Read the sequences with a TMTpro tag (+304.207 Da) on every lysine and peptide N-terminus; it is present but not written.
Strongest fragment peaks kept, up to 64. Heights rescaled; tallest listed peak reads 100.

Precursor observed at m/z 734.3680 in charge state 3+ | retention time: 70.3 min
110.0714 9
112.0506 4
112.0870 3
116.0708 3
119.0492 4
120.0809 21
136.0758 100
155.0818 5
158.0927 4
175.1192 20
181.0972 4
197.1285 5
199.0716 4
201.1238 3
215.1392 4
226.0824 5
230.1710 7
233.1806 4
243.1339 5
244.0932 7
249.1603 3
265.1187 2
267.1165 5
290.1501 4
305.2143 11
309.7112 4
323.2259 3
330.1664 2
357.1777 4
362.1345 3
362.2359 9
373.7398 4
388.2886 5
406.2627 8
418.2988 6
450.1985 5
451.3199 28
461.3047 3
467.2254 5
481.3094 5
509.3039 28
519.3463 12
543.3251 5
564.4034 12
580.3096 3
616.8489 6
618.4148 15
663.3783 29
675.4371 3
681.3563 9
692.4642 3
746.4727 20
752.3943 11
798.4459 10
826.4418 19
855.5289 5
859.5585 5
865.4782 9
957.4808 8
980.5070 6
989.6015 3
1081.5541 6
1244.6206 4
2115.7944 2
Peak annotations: 175.1192 (y1), 467.2254 (y3), 580.3096 (y4), 681.3563 (y5), 752.3943 (y6), 865.4782 (y7), 980.5070 (y8), 1081.5541 (y9), 1244.6206 (y10), 362.2359 (b1), 509.3039 (b2), 663.3783 (b4), 826.4418 (b5), 957.4808 (b6), 158.0927 (y1-NH3), 450.1985 (y3-NH3), 481.3094 (a2), 798.4459 (a5), 155.0818 (int(PG)), 197.1285 (int(TI-H2O)), 215.1392 (int(TI)), 265.1187 (int(YT)), 330.1664 (int(TDL)), 112.0870 (R-NH3 immonium), 120.0809 (F immonium), 136.0758 (Y immonium), 305.2143 (tag ion)
Possible sequences:
  GFPGYMYTDLATIYER (99%)
Elemental formula: C96[13C]7H150N20[15N]2O29S
Monoisotopic mass: 2200.0835 Da
Error: -0.6 ppm
Bonds covered: 13 of 15
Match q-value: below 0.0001
Measured neutral mass: 2200.082 Da

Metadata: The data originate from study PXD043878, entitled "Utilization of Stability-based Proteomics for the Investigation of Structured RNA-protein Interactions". The biological material was derived from Homo sapiens. The sample: strain: LNCaP; material: nuclear lysate. Proteolysis: trypsin. For these measurements the instrument was Orbitrap Exploris 480 and fragmentation was done by HCD.